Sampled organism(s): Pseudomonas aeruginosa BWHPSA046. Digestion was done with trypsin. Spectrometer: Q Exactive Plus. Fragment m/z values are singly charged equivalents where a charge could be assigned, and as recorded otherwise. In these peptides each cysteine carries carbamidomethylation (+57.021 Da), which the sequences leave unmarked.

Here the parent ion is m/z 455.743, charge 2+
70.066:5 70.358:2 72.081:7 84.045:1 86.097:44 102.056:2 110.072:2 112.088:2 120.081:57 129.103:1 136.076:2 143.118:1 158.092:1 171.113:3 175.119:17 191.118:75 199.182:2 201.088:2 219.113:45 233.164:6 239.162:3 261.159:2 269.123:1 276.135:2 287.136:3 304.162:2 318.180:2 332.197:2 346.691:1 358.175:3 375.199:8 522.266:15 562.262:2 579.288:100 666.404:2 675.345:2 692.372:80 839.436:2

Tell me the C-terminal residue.
Arginine, i.e. R.

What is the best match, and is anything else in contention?
AFLGFAER
Chance of being right: 99%

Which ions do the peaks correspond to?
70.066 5 n/a
70.358 2 n/a
72.081 7 n/a
84.045 1 Imm-E-H2O
86.097 44 Imm-L/I
102.056 2 Imm-E
110.072 2 n/a
112.088 2 Imm-R-NH3
120.081 57 Imm-F
129.103 1 n/a
136.076 2 n/a
143.118 1 int(LG-CO)
158.092 1 y1-NH3
171.113 3 int(LG)
175.119 17 y1
191.118 75 a2
199.182 2 n/a
201.088 2 int(AE)
219.113 45 b2
233.164 6 int(FL-CO)
239.162 3 n/a
261.159 2 int(FL)
269.123 1 n/a
276.135 2 int(GFA)
287.136 3 y2-NH3
304.162 2 y2
318.180 2 int(FLG)
332.197 2 b3
346.691 1 y6++
358.175 3 y3-NH3
375.199 8 y3
522.266 15 y4
562.262 2 y5-NH3
579.288 100 y5
666.404 2 n/a
675.345 2 y6-NH3
692.372 80 y6
839.436 2 y7

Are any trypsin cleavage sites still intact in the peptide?
Missed sites: 0.

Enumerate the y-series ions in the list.
y1, y2, y3, y4, y5, y6 and y7.